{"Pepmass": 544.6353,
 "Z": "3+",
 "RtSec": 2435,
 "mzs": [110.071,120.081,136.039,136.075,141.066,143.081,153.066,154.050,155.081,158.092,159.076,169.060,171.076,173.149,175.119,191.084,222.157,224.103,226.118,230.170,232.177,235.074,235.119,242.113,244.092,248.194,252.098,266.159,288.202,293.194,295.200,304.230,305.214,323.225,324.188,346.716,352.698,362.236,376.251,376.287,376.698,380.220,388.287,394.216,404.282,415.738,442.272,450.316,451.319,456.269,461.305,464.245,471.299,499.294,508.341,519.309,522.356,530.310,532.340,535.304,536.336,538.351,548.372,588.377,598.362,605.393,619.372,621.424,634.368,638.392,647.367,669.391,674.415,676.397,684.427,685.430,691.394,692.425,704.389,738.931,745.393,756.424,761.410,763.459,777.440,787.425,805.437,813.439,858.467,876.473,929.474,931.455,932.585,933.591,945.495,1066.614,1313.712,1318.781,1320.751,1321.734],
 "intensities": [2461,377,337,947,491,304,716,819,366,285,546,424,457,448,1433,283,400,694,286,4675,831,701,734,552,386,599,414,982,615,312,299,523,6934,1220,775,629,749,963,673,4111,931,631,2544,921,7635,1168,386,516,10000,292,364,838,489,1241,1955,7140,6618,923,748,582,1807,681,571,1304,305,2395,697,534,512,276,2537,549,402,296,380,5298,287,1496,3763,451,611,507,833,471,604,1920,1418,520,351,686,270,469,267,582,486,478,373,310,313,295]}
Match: (tmtpro)-VDQGTASM(ox)AK(tmtpro) - near certain
Modifications: a TMTpro tag on the N-terminus, oxidation on M8 and a TMTpro tag on K10; Formula: C56[13C]14H120N14[15N]4O23S; Monoisotopic mass: 1630.8846 Da; Precursor mass error: -0.3 ppm; Cleavages seen: 9 of 9; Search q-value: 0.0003; From protein: Isoform 2 of Inhibitor of nuclear factor kappa-B kinase-interacting protein (Ikbip, Q9DBZ1-2); Residues: 154-163; Organism: Mus musculus; Precursor neutral mass: 1630.884 Da
Fragment annotation:
intact tag	305.214
a1	376.287
b1	404.282
y1	451.319
b2	519.309
y2	522.356
y3-64	605.393
a3	619.372
b3	647.367
y3	669.391
a4	676.397
y4-64	692.425
b4	704.389
y4	756.424
y5-64	763.459
a5	777.440
b5-18	787.425
b5	805.437
b6-18	858.467
b6	876.473
b7-18	945.495

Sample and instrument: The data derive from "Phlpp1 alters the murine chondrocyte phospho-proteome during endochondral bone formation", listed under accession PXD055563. The sample material stems from Mus musculus. Experimental condition: material: chondrocytes; extract: total protein (unenriched); fraction: 01. The enzyme used for digestion was trypsin. Recorded on Orbitrap Fusion Lumos.